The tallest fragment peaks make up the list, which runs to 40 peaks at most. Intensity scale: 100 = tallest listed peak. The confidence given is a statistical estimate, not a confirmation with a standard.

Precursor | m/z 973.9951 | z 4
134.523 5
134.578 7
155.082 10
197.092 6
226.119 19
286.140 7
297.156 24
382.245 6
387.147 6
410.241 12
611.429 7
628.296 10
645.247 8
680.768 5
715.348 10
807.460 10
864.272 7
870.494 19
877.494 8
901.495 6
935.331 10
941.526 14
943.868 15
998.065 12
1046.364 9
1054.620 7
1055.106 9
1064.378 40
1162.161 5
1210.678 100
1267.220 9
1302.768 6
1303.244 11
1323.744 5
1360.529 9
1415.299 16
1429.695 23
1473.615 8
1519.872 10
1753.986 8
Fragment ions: 611.429 (y5) | 1323.744 (y12) | 1519.872 (y14 +PV) | 1753.986 (y16 +PH) | 877.494 (y16^2) | 941.526 (y18^2 +GA) | 998.065 (y19^2 +L) | 1054.620 (y20^2 +L) | 1162.161 (y22^2 +SQ) | 1210.678 (y23^2 +P) | 807.460 (y23^3) | 1267.220 (y24^2 +L) | 1415.299 (y28^2) | 943.868 (y28^3) | 935.331 (b9) | 1064.378 (b10 +E) | 1360.529 (b14) | 1473.615 (b15 +L) | 1046.364 (b10-H2O) | 155.082 (internal PG) | 226.119 (internal PGA) | 297.156 (internal PGAA) | 410.241 (internal PGAAL)
Putative IDs: {"QEC(cam)GASC(cam)AAEPGAALPSQLLGAPHPVSGPGVWEPLLLR": "probable, 90%"}
PTMs: carbamidomethylation on C3 and carbamidomethylation on C7
Calculated monoisotopic mass: 3891.9400 Da
Precursor mass error: +2.9 ppm
Share of listed intensity explained: 71%
From protein: Prolyl 3-hydroxylase 3 (P3h3, Q8CG70)
Position in protein: 77-114

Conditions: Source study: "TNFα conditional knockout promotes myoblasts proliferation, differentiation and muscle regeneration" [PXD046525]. Sample: Mus musculus. The sample: material: primary myoblasts; genotype: floxed control (Tnf flox); time: 2 days differentiation; extract: nuclear protein fraction. Peptides were produced with trypsin as the protease. The fragmentation method was HCD, and the measurements were made on Orbitrap Exploris 480.